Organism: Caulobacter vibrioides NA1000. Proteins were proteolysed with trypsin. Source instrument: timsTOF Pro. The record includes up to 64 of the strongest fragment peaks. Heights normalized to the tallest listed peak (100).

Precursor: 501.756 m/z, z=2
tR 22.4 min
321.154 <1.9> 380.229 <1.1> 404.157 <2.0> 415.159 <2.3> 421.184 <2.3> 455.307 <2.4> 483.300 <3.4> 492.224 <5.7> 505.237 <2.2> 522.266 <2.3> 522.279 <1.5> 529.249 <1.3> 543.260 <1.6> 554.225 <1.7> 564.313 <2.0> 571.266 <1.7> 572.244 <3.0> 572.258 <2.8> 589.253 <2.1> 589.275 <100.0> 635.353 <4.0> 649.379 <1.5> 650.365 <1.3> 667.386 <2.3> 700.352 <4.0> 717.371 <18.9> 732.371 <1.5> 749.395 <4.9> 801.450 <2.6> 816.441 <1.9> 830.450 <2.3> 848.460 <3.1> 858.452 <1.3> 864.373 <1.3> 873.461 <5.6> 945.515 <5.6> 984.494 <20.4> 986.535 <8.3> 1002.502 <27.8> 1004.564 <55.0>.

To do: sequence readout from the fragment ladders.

The precursor at m/z 501.756, charge 2+, has a neutral mass of 1001.497 Da.

In the y series, reading runs from the C-terminus and begins at water plus a proton (19.018):
y? 421.184: +402.166 = unidentified residues
y? 492.224: +71.040 = A
y? 589.275: +97.051 = P
y? 717.371: +128.096 = K
y? 816.441: +99.070 = V
y? 873.461: +57.020 = G
How far from the last y ion to MH+? 129.04 = E

Combined: EGVKPA[gap 402.166]. These steps give only the mass of each gap.

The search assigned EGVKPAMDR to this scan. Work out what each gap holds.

Gap 402.166 -> MDR (402.169)
Peptide mass: 1001.496 Da (calculated).

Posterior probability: 99%
Fragment annotation:
- y3, 421.18
- y4, 492.22
- y5, 589.28
- y6, 717.37
- y7, 816.44
- y8, 873.46
- y3-NH3, 404.16
- y5-H2O, 571.27
- y5-NH3, 572.24
- b6-H2O, 564.31
- precursor, 1002.50